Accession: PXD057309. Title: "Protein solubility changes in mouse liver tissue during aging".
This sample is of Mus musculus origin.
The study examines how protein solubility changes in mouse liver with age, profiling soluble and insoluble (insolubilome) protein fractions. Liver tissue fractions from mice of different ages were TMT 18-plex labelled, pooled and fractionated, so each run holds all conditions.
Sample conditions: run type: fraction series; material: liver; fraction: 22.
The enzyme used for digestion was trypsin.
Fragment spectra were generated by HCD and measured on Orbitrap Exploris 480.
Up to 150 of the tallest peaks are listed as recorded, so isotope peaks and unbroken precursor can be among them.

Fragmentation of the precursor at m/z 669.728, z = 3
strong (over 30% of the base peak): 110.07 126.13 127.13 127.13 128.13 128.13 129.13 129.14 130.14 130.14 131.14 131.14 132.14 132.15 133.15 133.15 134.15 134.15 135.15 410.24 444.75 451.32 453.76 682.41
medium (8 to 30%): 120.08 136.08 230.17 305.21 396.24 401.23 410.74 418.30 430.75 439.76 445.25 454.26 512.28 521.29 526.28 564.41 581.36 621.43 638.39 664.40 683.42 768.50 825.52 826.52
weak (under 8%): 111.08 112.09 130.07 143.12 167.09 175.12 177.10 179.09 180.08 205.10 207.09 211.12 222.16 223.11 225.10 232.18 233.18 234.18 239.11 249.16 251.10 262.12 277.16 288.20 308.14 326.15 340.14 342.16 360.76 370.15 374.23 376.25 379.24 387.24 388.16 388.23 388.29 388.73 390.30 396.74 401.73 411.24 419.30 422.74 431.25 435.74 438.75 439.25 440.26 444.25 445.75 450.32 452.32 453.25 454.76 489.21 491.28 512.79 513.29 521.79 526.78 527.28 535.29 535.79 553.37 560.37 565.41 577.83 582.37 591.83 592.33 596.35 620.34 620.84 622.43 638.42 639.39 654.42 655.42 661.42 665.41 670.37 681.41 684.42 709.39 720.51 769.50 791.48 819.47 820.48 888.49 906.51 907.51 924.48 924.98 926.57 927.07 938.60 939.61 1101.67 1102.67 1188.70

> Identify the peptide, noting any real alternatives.
[TMTpro]-LYTHSYLGFGLK[TMTpro] [high]

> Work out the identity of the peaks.
110.07 is immonium H | 444.75 is b5-H2O++ | 682.41 is b3 | 453.76 is b5++ | 129.14 is tag reporter | 129.13 is tag reporter | 130.14 is tag reporter | 128.13 is tag reporter | 128.13 is tag reporter | 130.14 is tag reporter | 132.15 is tag reporter | 133.15 is tag reporter | 127.13 is tag reporter | 451.32 is y1 | 134.15 is tag reporter | 127.13 is tag reporter | 410.24 is b4++ | 126.13 is tag reporter | 133.15 is tag reporter | 132.14 is tag reporter | 134.15 is tag reporter | 131.14 is tag reporter | 131.14 is tag reporter | 135.15 is tag reporter | 581.36 is b2 | 621.43 is y3 | 445.25 is b5-H2O++ iso1 | 825.52 is y5 | 418.30 is b1 | 454.26 is b5++ iso1 | 664.40 is b3-H2O | 683.42 is b3 iso1 | 410.74 is b4++ iso1 | 526.28 is b6-H2O++ | 305.21 is whole tag | 768.50 is y4 | 401.23 is b4-H2O++ | 136.08 is immonium Y | 564.41 is y2 | 826.52 is y5 iso1 | 120.08 is immonium F | 938.60 is y6 | 526.78 is b6-H2O++ iso1 | 535.29 is b6++ | 390.30 is a1 | 225.10 is HS internal | 582.37 is b2 iso1 | 622.43 is y3 iso1 | 452.32 is y1 iso1 | 223.11 is SY-CO internal | 654.42 is a3 | 665.41 is b3-H2O iso1 | 207.09 is HS-H2O internal | 111.08 is immonium H iso1 | 819.47 is b4 | 401.73 is b4-H2O++ iso1 | 620.34 is b8++ | 769.50 is y4 iso1 | 791.48 is a4 | 445.75 is b5-H2O++ iso2 | 535.79 is b6++ iso1 | 251.10 is SY internal | 239.11 is TH internal | 620.84 is b8++ iso1 | 553.37 is a2 | 419.30 is b1 iso1 | 592.33 is b7++ iso1 | 591.83 is b7++ | 906.51 is b5 | 939.61 is y6 iso1 | 262.12 is GFG internal | 205.10 is GF internal | 1101.67 is y7 | 454.76 is b5++ iso2 | 888.49 is b5-H2O | 308.14 is THS-H2O internal | 211.12 is TH-CO internal | 1188.70 is y8 | 684.42 is b3 iso2 | 411.24 is b4++ iso2 | 565.41 is y2 iso1 | 489.21 is YTHS internal | 177.10 is GF-CO internal | 370.15 is HSY-H2O internal | 1102.67 is y7 iso1 | 326.15 is THS internal | 907.51 is b5 iso1 | 249.16 is YL-CO internal | 820.48 is b4 iso1 | 527.28 is b6-H2O++ iso2 | 388.16 is HSY internal | 655.42 is a3 iso1 | 277.16 is YL internal

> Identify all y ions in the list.
y1, y2, y3, y4, y5, y6, y7 and y8.

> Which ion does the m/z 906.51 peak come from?
For m/z 906.51, the assignment is b5: the first 5 residues (LYTHS), charge 1+.